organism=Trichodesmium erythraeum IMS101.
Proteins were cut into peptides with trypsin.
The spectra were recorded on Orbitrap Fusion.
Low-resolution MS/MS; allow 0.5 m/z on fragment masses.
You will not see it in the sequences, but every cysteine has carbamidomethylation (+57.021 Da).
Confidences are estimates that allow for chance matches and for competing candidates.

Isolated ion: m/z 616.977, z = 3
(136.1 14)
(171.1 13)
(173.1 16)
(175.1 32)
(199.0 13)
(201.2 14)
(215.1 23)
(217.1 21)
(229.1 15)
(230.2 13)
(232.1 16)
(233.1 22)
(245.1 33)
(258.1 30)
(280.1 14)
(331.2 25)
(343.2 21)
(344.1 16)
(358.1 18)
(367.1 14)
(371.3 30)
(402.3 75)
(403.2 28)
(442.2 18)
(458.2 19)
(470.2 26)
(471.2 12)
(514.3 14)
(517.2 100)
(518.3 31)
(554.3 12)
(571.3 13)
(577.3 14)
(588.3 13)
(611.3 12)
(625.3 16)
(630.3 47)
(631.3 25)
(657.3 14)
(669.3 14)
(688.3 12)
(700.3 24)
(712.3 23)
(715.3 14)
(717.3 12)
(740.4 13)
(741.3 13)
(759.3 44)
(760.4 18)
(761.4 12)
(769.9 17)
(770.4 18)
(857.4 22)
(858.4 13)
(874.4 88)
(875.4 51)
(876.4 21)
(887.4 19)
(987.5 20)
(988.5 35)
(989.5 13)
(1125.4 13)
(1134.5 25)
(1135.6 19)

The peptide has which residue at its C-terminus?
Arginine (R)

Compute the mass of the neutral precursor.
1847.909 Da, which is the difference m/z − 1.00728 multiplied by 3.

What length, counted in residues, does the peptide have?
The peptide has 17 residues.

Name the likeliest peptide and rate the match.
SSAPCIVFIDEIDAVGR
Match confidence: 0.99

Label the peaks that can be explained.
175.1 is y1, 215.1 is y2-NH3, 232.1 is y2, 331.2 is y3, 343.2 is b4, 402.3 is y4, 403.2 is y4 M+1, 517.2 is y5, 518.3 is y5 M+1, 611.3 is prec-H2O^3, 630.3 is y6, 631.3 is y6 M+1, 715.3 is b7, 741.3 is y7-H2O, 759.3 is y7, 760.4 is y7 M+1, 857.4 is y8-NH3, 858.4 is y8-NH3 M+1, 874.4 is y8, 875.4 is y8 M+1, 987.5 is y9, 1134.5 is y10, 1135.6 is y10 M+1

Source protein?
ATP-dependent zinc metalloprotease FtsH (ftsH, Q10Y67), residues 248 to 264.